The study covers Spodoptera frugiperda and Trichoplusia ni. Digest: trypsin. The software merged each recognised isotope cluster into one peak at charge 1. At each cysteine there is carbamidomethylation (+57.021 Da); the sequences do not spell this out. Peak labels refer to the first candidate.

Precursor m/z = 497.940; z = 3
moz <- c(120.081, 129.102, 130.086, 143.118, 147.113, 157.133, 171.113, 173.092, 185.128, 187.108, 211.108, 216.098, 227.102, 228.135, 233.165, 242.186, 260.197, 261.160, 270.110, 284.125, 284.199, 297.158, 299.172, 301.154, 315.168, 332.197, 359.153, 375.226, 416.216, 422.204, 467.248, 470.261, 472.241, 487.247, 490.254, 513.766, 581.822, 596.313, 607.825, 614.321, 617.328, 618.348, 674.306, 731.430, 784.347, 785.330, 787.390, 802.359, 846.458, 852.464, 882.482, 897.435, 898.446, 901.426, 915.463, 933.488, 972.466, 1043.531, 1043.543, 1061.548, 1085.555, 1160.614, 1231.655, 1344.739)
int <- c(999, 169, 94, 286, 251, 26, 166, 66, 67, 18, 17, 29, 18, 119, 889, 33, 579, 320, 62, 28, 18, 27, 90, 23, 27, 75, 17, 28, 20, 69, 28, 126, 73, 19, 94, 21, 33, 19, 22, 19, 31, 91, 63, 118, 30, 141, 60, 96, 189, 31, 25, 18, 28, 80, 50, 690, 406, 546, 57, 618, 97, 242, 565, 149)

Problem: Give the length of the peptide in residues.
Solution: Length: 13 residues.

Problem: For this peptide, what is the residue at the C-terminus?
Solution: That is lysine (K).

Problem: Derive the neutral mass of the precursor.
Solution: It is 1490.798 Da, since (m/z − 1.00728) × 3 gives that value.

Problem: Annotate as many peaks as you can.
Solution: 147.113: y1 +K; 260.197: y2 +I; 375.226: y3 +D; 490.254: y4 +D; 618.348: y5 +K; 731.430: y6 +L; 846.458: y7 +D; 933.488: y8 +S; 467.248: y8 2+; 1061.548: y9 +Q; 1160.614: y10 +V; 1231.655: y11 +A; 1344.739: y12 +L; 261.160: b2 +FL; 332.197: b3 +A; 129.102: y1-H2O; 130.086: y1-NH3; 242.186: y2-H2O; 472.241: y4-H2O; 1043.531: y9-H2O; 233.165: a2; 143.118: AV-CO internal; 157.133: LA-CO internal; 171.113: AV internal; 185.128: LA internal; 216.098: QS internal; 228.135: VQ internal; 284.199: LAV internal; 297.158: VQS-H2O internal; 299.172: AVQ internal; 315.168: VQS internal; 120.081: immonium F

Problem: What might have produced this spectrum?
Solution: FLAVQSDLKDDIK (99%)